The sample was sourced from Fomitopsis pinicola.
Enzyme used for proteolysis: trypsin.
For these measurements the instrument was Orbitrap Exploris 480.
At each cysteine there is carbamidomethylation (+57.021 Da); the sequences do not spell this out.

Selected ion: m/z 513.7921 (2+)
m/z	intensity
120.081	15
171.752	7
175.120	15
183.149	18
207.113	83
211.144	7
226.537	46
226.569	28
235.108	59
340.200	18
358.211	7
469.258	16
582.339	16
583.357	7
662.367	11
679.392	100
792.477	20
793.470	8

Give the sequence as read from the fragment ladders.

The 2+ precursor ion, m/z 513.7921, has neutral mass 1025.570 Da.

y ladder, read from the C-terminal end, beginning with water plus a proton (19.018):
y1 175.120: +156.102 = R
y3 469.258: +294.138 = maybe F + F
y4 582.339: +113.081 = L/I
y5 679.392: +97.053 = P
y6 792.477: +113.085 = L/I
The last y ion falls 234.10 short of MH+, which corresponds to a gap that may be A + Y, or F + S, or H + P (this step gives no order)

That gives (234.10 Da)LPL(294.138 Da)R; these steps do not settle the rest. Mass does not tell L from I, so L stands for either.

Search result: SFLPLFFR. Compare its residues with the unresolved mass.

SF weighs 234.100, for the gap of 234.10.
FF weighs 294.137, for the gap of 294.138.
Calculated mass 1025.570 Da; observed 1025.570 Da.

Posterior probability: 0.99
Peak labels: {"immonium F": 120.081, "y1": 175.120, "internal-LP-CO": 183.149, "a2": 207.113, "internal-LP": 211.144, "b2": 235.108, "y5(2+)": 340.200, "internal-FLP": 358.211, "y3": 469.258, "y4": 582.339, "y5-NH3": 662.367, "y5": 679.392, "y6": 792.477}